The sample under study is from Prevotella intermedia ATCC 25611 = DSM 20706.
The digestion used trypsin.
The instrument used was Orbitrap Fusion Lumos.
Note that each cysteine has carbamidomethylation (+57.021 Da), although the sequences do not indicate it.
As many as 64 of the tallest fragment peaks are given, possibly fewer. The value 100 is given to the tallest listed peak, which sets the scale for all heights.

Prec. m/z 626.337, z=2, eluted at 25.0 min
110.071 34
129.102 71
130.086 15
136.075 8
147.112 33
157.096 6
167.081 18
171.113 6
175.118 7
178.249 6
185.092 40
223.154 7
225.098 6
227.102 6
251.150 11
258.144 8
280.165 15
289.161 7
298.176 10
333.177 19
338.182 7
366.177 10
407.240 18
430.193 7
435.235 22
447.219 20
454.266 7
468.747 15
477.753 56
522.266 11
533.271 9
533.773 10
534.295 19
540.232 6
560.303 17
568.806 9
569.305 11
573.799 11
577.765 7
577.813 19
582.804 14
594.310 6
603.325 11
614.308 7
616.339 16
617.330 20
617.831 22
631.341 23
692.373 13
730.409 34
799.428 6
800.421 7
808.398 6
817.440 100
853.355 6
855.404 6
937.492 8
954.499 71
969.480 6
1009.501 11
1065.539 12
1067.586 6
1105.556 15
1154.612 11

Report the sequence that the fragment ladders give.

The uncharged mass of the precursor at m/z 626.337 (2+) is 1250.659 Da.

With water plus a proton (19.018) as the starting point, the y ladder from the C-terminus reads:
y1 147.112: +128.094 = K
y? 333.177: +186.065 = tentatively W, or A + D, or E + G, order unknown
y? 447.219: +114.042 = N
y? 560.303: +113.084 = L/I
y? 631.341: +71.038 = A
y? 730.409: +99.068 = V
y? 817.440: +87.031 = S
y? 954.499: +137.059 = H
y? 1067.586: +113.087 = L/I
y? 1154.612: +87.026 = S
How far from the last y ion to MH+? 97.05 = P

b fragments, read from the N-terminus, starting with one proton (1.007):
b2 185.092: +184.085 = tentatively P + S, order unknown
b3 298.176: +113.084 = L/I
b4 435.235: +137.059 = H
b5 522.266: +87.031 = S
b7 692.373: +170.107 = tentatively A + V, or G + L/I, order unknown
b? 1105.556: +413.183 = residues left unassigned
Remainder from the last b ion to MH+ minus water: 128.10 = K

Result: PSLHSVALN{186.065}K, incomplete where a mass is shown. Each L may be isoleucine.

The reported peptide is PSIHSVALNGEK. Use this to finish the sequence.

The gap of 186.065 is GE, calculated 186.064.
Calculated mass 1250.662 Da; observed 1250.659 Da.

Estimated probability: 99%
Assignments: {"immonium H": 110.071, "y1-H2O": 129.102, "y1-NH3": 130.086, "y1": 147.112, "a2": 157.096, "b2-H2O": 167.081, "internal VA": 171.113, "b2": 185.092, "internal IH-CO": 223.154, "internal HS": 225.098, "internal IH": 251.150, "y2-H2O": 258.144, "b3-H2O": 280.165, "b3": 298.176, "y3": 333.177, "internal SIH": 338.182, "a4": 407.240, "y4-NH3": 430.193, "b4": 435.235, "y4": 447.219, "y9-H2O++": 468.747, "y9++": 477.753, "b5": 522.266, "y10++": 534.295, "y5": 560.303, "y11-H2O++": 568.806, "y11-H2O++ isotope": 569.305, "y11++": 577.813, "b6-H2O": 603.325, "y6-NH3": 614.308, "prec-H2O++": 617.330, "prec-H2O++ isotope": 617.831, "y6": 631.341, "b7": 692.373, "y7": 730.409, "y8-H2O": 799.428, "y8-NH3": 800.421, "y8": 817.440, "y9": 954.499, "y10": 1067.586, "b11": 1105.556, "y11": 1154.612}